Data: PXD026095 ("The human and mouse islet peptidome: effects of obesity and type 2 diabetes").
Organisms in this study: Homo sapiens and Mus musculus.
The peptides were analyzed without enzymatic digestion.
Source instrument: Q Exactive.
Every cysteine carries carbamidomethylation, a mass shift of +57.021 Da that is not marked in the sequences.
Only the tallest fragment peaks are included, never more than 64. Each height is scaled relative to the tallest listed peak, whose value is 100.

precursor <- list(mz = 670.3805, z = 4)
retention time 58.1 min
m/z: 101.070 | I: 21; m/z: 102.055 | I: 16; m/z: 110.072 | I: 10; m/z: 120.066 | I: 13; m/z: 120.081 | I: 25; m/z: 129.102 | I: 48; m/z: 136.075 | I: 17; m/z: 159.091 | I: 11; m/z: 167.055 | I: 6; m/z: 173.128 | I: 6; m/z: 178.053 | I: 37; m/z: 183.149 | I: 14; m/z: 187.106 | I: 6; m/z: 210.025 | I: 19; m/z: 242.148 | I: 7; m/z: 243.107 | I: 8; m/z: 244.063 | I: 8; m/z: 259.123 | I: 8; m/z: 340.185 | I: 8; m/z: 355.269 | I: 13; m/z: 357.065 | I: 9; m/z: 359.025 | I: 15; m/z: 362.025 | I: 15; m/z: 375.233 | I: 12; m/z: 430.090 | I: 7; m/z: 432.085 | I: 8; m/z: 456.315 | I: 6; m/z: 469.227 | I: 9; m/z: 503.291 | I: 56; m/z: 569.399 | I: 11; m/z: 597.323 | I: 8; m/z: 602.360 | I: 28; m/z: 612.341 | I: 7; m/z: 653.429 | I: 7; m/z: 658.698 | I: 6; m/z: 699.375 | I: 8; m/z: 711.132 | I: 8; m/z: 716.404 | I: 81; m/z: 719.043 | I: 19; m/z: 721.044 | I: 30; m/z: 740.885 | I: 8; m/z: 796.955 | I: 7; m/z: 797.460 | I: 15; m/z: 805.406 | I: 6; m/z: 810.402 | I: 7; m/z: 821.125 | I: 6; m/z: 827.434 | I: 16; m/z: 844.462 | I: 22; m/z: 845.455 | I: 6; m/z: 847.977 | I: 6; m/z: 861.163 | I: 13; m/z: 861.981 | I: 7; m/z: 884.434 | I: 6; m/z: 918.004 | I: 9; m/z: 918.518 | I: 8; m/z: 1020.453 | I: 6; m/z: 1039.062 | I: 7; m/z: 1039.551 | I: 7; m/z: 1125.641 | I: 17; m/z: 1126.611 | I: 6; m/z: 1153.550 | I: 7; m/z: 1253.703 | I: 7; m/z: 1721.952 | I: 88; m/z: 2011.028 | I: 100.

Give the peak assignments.
101.070 [immonium Q] | 102.055 [y1-H2O] | 120.066 [y1] | 159.091 [immonium W] | 242.148 [internal-LQ] | 243.107 [internal-NQ] | 340.185 [internal-PIE] | 355.269 [b3] | 375.233 [y3] | 456.315 [b4] | 469.227 [internal-PIEE] | 503.291 [y4] | 569.399 [b5] | 602.360 [y5] | 612.341 [b15 3+] | 699.375 [y6-NH3] | 716.404 [y6] | 796.955 [b13 2+] | 827.434 [y7-NH3] | 844.462 [y7] | 1039.062 [b17 2+] | 1125.641 [b9] | 1721.952 [b14]

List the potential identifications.
1. KLITINQQWKPIEELQNVQRVT (firm)

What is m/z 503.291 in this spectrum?
The signal at m/z 503.291 corresponds to y4, namely the last 4 residues (QRVT), charge 1+.

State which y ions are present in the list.
y1, y3, y4, y5, y6 and y7.

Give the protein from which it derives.
Normal mucosa of esophagus-specific gene 1 protein (NMES1, Q9C002, Homo sapiens), residues 61 to 82.

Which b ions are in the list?
b3, b4, b5, b9, b13, b14, b15 and b17.